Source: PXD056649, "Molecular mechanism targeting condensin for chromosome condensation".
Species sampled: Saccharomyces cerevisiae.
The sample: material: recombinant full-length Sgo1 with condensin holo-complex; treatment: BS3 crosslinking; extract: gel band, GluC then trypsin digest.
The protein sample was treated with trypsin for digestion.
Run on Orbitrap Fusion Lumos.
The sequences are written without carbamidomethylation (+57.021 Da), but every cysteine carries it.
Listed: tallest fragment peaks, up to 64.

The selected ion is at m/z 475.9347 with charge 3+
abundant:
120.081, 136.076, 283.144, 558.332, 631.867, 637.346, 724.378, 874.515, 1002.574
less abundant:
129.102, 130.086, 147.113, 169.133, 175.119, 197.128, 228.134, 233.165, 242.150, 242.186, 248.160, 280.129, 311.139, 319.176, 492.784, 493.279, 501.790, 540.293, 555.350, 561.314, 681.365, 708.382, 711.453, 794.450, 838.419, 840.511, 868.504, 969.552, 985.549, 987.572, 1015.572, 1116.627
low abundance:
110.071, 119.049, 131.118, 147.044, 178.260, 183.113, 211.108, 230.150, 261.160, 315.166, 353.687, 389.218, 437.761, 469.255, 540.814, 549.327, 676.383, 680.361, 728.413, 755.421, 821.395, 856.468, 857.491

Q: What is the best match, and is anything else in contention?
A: YFLQYRPPLTK - 0.99

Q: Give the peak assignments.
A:
136.076 imm(Y)
558.332 y(9)++
283.144 a(2)
631.867 y(10)++
874.515 y(7)
120.081 imm(F)
1002.574 y(8)
501.790 y(8)++
129.102 y(1)-H2O
248.160 y(2)
555.350 y(5)
147.113 y(1)
233.165 FL-CO internal
311.139 b(2)
493.279 y(8)-NH3++
561.314 LQYR internal
130.086 y(1)-NH3
242.150 LQ internal
711.453 y(6)
985.549 y(8)-NH3
492.784 y(8)-H2O++
437.761 y(7)++
549.327 y(9)-H2O++
261.160 FL internal
857.491 y(7)-NH3
230.150 y(2)-H2O
389.218 FLQ internal

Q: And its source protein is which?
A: [Pyruvate dehydrogenase (acetyl-transferring)] kinase 1, mitochondrial (PKP1, P40530), residues 60 to 70.

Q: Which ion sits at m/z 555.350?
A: The peak at m/z 555.350 belongs to y(5), i.e. the last 5 residues (PPLTK), charge 1+.